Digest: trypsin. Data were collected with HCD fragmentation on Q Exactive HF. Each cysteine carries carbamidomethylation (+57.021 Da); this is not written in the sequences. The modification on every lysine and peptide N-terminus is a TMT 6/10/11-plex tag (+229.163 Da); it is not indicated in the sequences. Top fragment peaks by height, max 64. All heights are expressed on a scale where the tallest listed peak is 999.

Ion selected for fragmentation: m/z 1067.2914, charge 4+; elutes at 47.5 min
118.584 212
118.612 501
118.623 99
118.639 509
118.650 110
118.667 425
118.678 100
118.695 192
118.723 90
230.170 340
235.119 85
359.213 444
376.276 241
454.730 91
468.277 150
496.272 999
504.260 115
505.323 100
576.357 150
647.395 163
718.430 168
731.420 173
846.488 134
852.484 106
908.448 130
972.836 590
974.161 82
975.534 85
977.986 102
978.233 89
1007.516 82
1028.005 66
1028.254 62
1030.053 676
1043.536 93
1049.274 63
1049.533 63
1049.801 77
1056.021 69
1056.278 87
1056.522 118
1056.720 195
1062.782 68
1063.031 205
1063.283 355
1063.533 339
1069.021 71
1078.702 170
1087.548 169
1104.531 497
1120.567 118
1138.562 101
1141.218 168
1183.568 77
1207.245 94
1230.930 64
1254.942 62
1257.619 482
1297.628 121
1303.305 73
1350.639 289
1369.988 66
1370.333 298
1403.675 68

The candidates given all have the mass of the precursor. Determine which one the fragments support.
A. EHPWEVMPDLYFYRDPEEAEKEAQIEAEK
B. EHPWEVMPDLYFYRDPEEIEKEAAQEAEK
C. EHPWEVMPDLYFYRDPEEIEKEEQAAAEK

Best fit: C

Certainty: confident, 99%
Peaks accounted for: 496.272 (b2) | 1030.053 (y14 2+) | 972.836 (y20 3+) | 1104.531 (b15 2+) | 1257.619 (y27 3+) | 359.213 (b1) | 1063.283 (precursor-NH3 4+ 13C) | 230.170 (intact tag) | 1063.533 (precursor-NH3 4+ 13C2) | 1350.639 (b9) | 376.276 (y1) | 1063.031 (precursor-NH3 4+) | 731.420 (y9 2+) | 718.430 (y5) | 647.395 (y4) | 468.277 (a2) | 576.357 (y3) | 846.488 (y6) | 908.448 (b5) | 1297.628 (b28 3+) | 504.260 (b6 2+) | 852.484 (y11 2+) | 1138.562 (b7) | 505.323 (y2) | 1207.245 (b25 3+) | 1043.536 (y22 3+) | 454.730 (b5 2+) | 975.534 (y7) | 235.119 (internal-HP) | 1007.516 (b6) | 1183.568 (b24 3+) | 1303.305 (y28 3+) | 1062.782 (precursor-H2O 4+) | 1230.930 (b26 3+)